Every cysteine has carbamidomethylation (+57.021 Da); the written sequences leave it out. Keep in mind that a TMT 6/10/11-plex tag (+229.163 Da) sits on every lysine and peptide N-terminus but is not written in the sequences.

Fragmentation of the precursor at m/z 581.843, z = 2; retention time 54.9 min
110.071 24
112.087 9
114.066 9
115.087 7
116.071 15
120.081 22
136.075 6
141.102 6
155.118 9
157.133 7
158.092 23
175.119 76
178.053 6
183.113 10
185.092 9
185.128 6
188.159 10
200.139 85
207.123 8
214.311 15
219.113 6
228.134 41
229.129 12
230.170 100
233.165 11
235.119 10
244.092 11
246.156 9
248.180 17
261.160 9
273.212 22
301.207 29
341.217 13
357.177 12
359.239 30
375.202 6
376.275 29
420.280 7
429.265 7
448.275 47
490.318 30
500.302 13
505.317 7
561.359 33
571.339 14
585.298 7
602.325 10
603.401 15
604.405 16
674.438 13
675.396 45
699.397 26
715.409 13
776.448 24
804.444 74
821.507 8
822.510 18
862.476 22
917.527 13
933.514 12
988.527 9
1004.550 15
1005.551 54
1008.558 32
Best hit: AFLNELAR (prob. 99%)
PTMs: only the fixed ones | Chemical formula: C50[13C]4H88N13[15N]O14 | Calculated monoisotopic mass: 1161.6709 Da | Explained intensity: 49% | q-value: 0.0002 | Measured neutral mass: 1161.671 Da
Peaks accounted for:
* 175.12 = y1
* 246.16 = y2
* 359.24 = y3
* 602.33 = y5
* 715.41 = y6
* 862.48 = y7
* 301.21 = b1
* 448.28 = b2
* 561.36 = b3
* 675.40 = b4
* 804.44 = b5
* 917.53 = b6
* 158.09 = y1-NH3
* 229.13 = y2-NH3
* 585.30 = y5-NH3
* 273.21 = a1
* 420.28 = a2
* 776.45 = a5
* 357.18 = int LNE
* 375.20 = int FLN
* 112.09 = immonium R-NH3
* 120.08 = immonium F
* 230.17 = whole tag

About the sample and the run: Peptides were generated by digestion with trypsin.